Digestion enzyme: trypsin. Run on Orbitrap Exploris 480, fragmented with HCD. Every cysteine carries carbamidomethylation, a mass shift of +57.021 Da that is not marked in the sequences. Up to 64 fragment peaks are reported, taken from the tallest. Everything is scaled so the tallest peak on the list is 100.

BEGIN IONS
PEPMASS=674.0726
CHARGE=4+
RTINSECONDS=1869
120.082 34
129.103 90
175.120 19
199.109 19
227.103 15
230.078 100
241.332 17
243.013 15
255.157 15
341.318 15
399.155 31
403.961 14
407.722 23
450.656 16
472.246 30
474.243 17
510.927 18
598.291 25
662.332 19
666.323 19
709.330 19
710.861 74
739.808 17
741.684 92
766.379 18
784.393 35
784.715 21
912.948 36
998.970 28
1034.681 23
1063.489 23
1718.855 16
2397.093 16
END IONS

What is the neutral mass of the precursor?
Evaluating 4 × (m/z − 1.00728) gives 2692.261 Da.

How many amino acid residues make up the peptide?
Length: 22 residues.

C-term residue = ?
R = arginine.

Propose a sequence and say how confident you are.
1. DNLKPEGDFEQPKHDEWRPAER | near certain, 99%

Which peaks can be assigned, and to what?
  120.082 imm(F)
  175.120 y1
  199.109 int(PE-CO)
  227.103 int(PE)
  230.078 b2
  399.155 int(PEGD)
  407.722 y6++
  474.243 y11+++
  598.291 y9++
  662.332 y10++
  666.323 y16+++
  709.330 y17+++
  710.861 y11++
  741.684 y18+++
  766.379 y12-NH3++
  912.948 y14++
  998.970 y16++
  1063.489 y17++

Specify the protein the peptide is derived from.
Titin isoform X1 (LOC113495447, A0A7E5VNR1), residues 1489 to 1510.